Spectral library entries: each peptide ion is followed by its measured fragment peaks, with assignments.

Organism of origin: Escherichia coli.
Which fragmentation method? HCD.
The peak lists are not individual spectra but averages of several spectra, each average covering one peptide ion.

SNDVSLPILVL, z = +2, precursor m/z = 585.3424
120.081 13
132.102 46 y1+
183.149 32
185.165 42
202.082 44 b2+
213.159 41 y2-H2O+
231.170 100 y2+
317.108 92 b3+
357.176 33
371.155 16
388.182 15 a4+
393.249 25
395.302 13
411.259 19 int. SLPI
416.176 27 b4+
423.296 33 int. PILV
482.187 20
484.237 11
499.214 37
503.207 12 b5+
506.332 20
524.344 12
553.260 16
554.391 30 y5+
571.272 11
581.255 20
598.282 48 b6-H2O+
599.275 19 b6-H2O+ isotope
616.292 61 b6+
640.330 12
695.335 15 b7-H2O+
713.345 30 b7+
739.399 12
791.399 11
808.419 31 b8-H2O+
809.410 26 b8-NH3+
826.429 58 b8+
921.505 15 b9-H2O+
922.495 12 b9-NH3+
939.512 18 b9+
How sure: near certain

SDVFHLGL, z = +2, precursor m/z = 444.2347
110.071 93 H immonium
115.050 26
120.081 28 F immonium
129.102 11
130.086 6
131.082 22
132.102 14 y1+
136.076 16
143.118 10
147.113 17
157.061 100
157.134 14
166.061 14
171.113 7 y2-H2O+
175.071 64 a2+
175.119 7
185.128 18
187.108 18
189.124 10 y2+
203.066 49 b2+
223.156 26
251.150 44
257.140 22
260.197 27
268.108 21
285.135 100
290.161 6
308.172 6 int. HLG
336.167 7
340.214 6
366.193 11
384.203 79 int. VFH
398.219 38 int. FHL
439.267 32 y4+
455.241 6 int. FHLG
471.236 12
497.287 8 int. VFHL
499.230 17 int. DVFH
586.336 17 y5+
685.404 6 y6+
How sure: near certain